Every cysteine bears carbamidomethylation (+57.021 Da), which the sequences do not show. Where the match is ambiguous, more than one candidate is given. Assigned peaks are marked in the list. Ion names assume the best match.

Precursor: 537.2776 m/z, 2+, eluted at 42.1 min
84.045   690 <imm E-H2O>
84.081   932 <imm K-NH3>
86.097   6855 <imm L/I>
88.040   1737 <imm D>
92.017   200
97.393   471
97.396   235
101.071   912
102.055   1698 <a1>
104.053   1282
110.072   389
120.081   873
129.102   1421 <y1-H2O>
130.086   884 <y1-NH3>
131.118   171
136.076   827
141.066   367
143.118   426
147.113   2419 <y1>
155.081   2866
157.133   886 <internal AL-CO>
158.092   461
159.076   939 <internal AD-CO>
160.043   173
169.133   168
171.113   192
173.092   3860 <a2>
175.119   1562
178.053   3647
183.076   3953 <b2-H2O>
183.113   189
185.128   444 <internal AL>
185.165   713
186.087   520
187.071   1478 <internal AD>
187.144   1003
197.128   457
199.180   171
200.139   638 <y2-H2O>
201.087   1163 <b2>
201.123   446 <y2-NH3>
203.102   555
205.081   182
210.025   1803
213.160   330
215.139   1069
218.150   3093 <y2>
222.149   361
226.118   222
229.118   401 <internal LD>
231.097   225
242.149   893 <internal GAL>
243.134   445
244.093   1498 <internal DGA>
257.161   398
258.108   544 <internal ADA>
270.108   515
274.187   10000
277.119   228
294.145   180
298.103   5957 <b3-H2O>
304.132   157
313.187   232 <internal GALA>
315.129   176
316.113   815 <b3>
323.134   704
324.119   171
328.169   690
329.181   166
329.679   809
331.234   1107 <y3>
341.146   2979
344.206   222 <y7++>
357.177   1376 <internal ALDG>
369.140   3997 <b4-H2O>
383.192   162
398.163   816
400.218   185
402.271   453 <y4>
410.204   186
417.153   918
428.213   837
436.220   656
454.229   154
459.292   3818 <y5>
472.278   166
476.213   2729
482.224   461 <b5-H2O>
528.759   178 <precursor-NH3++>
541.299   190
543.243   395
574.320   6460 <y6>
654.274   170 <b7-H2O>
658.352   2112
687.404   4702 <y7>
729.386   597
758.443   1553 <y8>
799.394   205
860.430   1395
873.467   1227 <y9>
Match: EADALDGALAK
Confidence in the match: firm, 99%
PTMs: none
Calculated monoisotopic mass: 1072.5401 Da
Precursor error: +0.6 ppm
Cleavages seen: 9 of 10
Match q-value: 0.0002
Species: Porites lobata
Neutral mass: 1072.541 Da

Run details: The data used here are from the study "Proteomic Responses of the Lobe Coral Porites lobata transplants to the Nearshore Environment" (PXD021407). Sample organism: Porites lobata. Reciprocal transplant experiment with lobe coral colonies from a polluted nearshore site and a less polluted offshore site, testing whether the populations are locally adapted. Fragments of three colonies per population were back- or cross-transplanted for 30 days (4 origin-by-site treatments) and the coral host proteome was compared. Experimental condition: material: coral fragment; extract: host S9 post-mitochondrial protein fraction, tryptic digest. Digestion: trypsin. The spectra come from Q Exactive, and fragmentation was by HCD.